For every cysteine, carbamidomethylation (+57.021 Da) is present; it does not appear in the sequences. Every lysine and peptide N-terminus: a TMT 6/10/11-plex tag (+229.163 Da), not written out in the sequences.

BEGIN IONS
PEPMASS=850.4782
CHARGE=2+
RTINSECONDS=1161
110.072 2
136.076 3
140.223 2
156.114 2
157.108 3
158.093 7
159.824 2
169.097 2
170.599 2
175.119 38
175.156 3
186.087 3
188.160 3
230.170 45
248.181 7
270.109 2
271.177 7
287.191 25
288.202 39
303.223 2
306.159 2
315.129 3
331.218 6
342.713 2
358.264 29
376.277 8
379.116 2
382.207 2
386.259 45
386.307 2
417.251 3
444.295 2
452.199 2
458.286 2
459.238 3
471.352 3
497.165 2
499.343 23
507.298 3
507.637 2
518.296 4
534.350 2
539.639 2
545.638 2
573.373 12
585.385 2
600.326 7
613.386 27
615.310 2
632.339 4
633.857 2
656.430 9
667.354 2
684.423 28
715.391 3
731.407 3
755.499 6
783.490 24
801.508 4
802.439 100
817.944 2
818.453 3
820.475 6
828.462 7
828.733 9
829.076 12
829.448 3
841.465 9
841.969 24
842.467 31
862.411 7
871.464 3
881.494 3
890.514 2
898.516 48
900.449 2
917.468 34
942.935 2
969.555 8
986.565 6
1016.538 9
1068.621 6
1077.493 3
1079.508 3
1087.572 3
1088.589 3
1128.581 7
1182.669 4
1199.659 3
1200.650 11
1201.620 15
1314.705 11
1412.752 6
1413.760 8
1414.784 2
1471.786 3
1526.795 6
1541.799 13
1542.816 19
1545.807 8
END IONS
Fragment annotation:
- y(1)+ +R, 175.119
- y(2)+ +I, 288.202
- y(4)+ +TE, 518.296
- y(5)+ +N, 632.339
- y(6)+ +V, 731.407
- y(7)+ +A, 802.439
- y(8)+ +N(+0.98), 917.468
- y(8)++, 459.238
- y(9)+ +V, 1016.538
- y(10)+ +A, 1087.572
- y(11)+ +N, 1201.620
- y(12)+ +I, 1314.705
- y(13)+ +V, 1413.760
- b(1)+ +G, 287.191
- b(2)+ +V, 386.259
- b(3)+ +I, 499.343
- b(4)+ +N, 613.386
- b(5)+ +A, 684.423
- b(6)+ +V, 783.490
- b(7)+ +N(+0.98), 898.516
- b(8)+ +A, 969.555
- b(9)+ +V, 1068.621
- b(10)+ +N, 1182.669
- b(12)+ +TE, 1412.752
- y(1)-H2O+, 157.108
- y(1)-NH3+, 158.093
- y(2)-NH3+, 271.177
- y(5)-NH3+, 615.310
- y(8)-NH3+, 900.449
- b(7)-NH3+, 881.494
- a(2)+, 358.264
- a(3)+, 471.352
- a(5)+, 656.430
- a(6)+, 755.499
- parent-NH3++, 841.969
- internal NA, 186.087
- tag ion, 230.170
- parent-NH3++ isotope, 842.467
Putative IDs:
1) GVINAVN(+0.98)AVNTEIR - confident, 99%
Elemental formula: C70[13C]4H127N20[15N]O24
Share of listed intensity explained: 72%
Bond coverage: 12 of 13
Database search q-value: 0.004
Source protein: Enolase (eno, A0A3T1CIR8)
Position in protein: 63-76
Organism: Qipengyuania flava
Stretches of unproven order: T11-E12

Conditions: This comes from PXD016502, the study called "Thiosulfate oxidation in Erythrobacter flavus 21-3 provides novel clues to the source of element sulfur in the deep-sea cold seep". Taxon: Qipengyuania flava. Sample details: strain: 21-3; genome: CP032228; material: cells; genotype: wild type; medium: 2216E marine broth in artificial seawater. Proteolytic enzyme: trypsin. The mass spectrometer used was Q Exactive Plus, with HCD as the fragmentation method.